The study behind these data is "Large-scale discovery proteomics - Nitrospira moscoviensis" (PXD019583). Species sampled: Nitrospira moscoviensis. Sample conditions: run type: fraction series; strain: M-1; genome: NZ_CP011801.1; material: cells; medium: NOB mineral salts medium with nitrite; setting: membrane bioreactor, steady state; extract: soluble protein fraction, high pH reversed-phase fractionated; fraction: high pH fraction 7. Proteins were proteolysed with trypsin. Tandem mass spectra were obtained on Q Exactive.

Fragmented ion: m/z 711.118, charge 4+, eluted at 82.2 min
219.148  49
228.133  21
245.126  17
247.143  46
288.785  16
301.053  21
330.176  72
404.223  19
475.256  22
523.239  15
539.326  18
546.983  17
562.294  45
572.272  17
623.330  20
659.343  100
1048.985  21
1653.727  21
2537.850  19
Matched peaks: y4 at 404.223; y5 +A at 475.256; y6 +S at 562.294; y7 +P at 659.343; y7(2+) at 330.176; b2 +VF at 247.143; y2-17 at 245.126; a2 at 219.148; int(NL) at 228.133
Shortlist:
1) VFVDSDLEHKGNLNLLSMGLPSAAASR	60%
Measured neutral mass: 2840.443 Da